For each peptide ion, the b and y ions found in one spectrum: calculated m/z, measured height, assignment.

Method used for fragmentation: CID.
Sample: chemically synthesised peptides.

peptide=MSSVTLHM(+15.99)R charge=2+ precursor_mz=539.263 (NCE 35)
175.119 5 y1
219.080 12 b2
286.652 1 y4++
306.112 6 b3
322.154 21 y2
337.176 9 y5++
378.689 2 b7++
386.710 30 y6++
405.180 5 b4
430.226 87 y7++
452.207 5 b8++
459.213 55 y3
473.742 55 y8++
506.228 12 b5
572.297 32 y4
619.312 5 b6
673.345 100 y5
756.371 19 b7
772.413 16 y6
859.445 28 y7
903.406 6 b8
946.477 19 y8

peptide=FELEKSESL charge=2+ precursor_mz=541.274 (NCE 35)
219.134 8 y2
277.118 57 b2
282.155 1 y5++
324.174 1 b5++
348.177 1 y3
367.690 1 b6++
390.202 9 b3
403.219 4 y7++
432.211 2 b7++
435.209 2 y4
467.740 2 y8++
475.727 12 b8++
519.245 9 b4
563.304 13 y5
647.340 2 b5
692.346 24 y6
734.372 2 b6
805.430 100 y7
863.415 12 b7
934.473 3 y8
950.447 9 b8

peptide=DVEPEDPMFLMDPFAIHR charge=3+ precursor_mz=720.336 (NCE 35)
213.135 1 y3++
215.103 2 b2
312.178 1 y2
322.187 1 y5++
344.145 6 b3
370.714 1 y6++
425.262 1 y3
428.227 1 y7++
441.198 1 b4
493.747 2 y8++
496.299 1 y4
550.289 2 y9++
570.241 1 b5
623.824 2 y10++
643.367 10 y5
685.268 1 b6
689.344 1 y11++
737.870 11 y12++
740.420 2 y6
782.320 1 b7
795.384 4 y13++
855.447 1 y7
859.905 1 y14++
908.431 100 y15++
913.361 1 b8
972.953 18 y16++
986.488 1 y8
992.945 1 b17++
1022.487 1 y17++
1060.429 1 b9
1099.572 1 y9
1173.513 1 b10
1246.640 1 y10
1419.581 1 b12
1474.733 1 y12

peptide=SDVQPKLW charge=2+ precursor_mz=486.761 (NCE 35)
203.066 5 b2
205.097 9 y1
272.168 1 y4++
302.135 26 b3
318.181 4 y2
328.174 1 b6++
336.197 1 y5++
384.716 2 b7++
385.732 32 y6++
430.193 30 b4
443.245 1 y7++
446.276 2 y3
527.246 1 b5
543.329 100 y4
655.341 5 b6
671.388 27 y5
768.425 18 b7
770.456 8 y6
885.483 1 y7

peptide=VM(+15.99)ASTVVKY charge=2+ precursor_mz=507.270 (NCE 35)
182.081 8 y1
247.111 21 b2
310.176 43 y2
318.148 13 b3
384.219 1 y7++
405.180 4 b4
409.245 12 y3
416.733 9 b8++
457.736 15 y8++
605.296 14 b6
609.361 6 y5
696.393 19 y6
704.365 26 b7
767.430 100 y7
832.460 10 b8
914.465 8 y8